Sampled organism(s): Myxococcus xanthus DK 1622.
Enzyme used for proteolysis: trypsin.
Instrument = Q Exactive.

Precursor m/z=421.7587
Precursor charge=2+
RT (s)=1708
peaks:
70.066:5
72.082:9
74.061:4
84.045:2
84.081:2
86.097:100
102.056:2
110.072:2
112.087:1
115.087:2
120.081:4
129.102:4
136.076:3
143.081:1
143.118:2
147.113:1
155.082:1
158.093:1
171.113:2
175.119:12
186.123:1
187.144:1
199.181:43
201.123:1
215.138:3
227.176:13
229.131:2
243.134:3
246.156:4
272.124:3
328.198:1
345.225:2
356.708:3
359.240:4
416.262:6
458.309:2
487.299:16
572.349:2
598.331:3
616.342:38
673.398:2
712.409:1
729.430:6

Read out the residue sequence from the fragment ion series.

The precursor m/z of 421.7587 at charge 2+ translates to a neutral mass of 841.503 Da.

y fragments, read from the C-terminus, starting with one water and one proton (19.018):
y1 175.119: +156.101 = R
y2 246.156: +71.037 = A
y3 345.225: +99.069 = V
y4 416.262: +71.037 = A
y5 487.299: +71.037 = A
y6 616.342: +129.043 = E
y7 729.430: +113.088 = L/I
Gap between the last y ion and the whole peptide (MH+): 113.08 = L/I

Assigned peptide LLEAAVAR, theoretical mass 841.502 Da. The ladders do not distinguish L from I.

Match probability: 99%
Ion assignments: 86.097 Imm-L/I, 199.181 a2, 616.342 y6, 487.299 y5, 227.176 b2, 175.119 y1, 72.082 Imm-V, 729.430 y7, 416.262 y4, 246.156 y2, 215.138 int. LE-28, 272.124 int. EAA, 243.134 int. LE, 598.331 y6-18, 229.131 y2-17, 345.225 y3, 171.113 int. AV, 115.087 int. AA-28, 84.045 Imm-E-18, 102.056 Imm-E, 143.118 int. AV-28, 112.087 Imm-R-17, 143.081 int. AA, 328.198 y3-17, 158.093 y1-17